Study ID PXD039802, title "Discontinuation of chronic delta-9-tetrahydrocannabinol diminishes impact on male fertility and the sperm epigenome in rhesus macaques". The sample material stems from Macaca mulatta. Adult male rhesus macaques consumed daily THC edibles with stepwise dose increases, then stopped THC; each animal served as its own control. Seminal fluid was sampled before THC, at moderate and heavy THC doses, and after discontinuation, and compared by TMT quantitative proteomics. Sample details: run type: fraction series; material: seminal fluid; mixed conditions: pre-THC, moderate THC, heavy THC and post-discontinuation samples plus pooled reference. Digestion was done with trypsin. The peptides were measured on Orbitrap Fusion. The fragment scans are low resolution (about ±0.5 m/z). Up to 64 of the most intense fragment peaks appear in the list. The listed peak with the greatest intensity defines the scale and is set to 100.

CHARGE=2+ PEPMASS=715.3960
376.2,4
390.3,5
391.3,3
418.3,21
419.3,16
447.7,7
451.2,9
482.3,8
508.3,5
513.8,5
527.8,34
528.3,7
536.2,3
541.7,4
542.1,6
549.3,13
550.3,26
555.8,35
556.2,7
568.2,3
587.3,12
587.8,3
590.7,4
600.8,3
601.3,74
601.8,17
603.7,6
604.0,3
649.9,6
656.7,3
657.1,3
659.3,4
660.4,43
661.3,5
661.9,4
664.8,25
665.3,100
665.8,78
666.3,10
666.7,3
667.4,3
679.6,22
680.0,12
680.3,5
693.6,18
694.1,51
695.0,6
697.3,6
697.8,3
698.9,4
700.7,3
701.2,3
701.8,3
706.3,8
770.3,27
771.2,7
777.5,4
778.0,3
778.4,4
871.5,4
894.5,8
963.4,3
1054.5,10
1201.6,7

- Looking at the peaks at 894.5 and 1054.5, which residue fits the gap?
  gap=160.0; residue=cysteine (C) with carbamidomethylation; residue mass=160.0

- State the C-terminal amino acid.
  The residue is leucine or isoleucine (L/I).

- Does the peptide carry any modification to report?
  Yep: a TMTpro tag on the N-terminus and carbamidomethylation on C6.

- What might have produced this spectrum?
  1. (+304.21)-LLEPHC(+57.02)FPL (prob. 0.98)

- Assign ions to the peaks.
  601.3 [b7++], 660.4 [b3], 527.8 [b6++], 770.3 [y6], 418.3 [b1], 1054.5 [b6], 894.5 [b5], 706.3 [prec-H2O++], 1201.6 [b7], 771.2 [y6 M+1], 661.3 [b3 M+1], 390.3 [a1], 376.2 [y3], 536.2 [y4]

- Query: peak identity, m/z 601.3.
  The peak at m/z 601.3 comes from b7++, that is, the first 7 residues (LLEPHCF), charge 2+.

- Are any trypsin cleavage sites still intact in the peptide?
  It has none.

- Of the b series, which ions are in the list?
  b1, b3, b5, b6 and b7.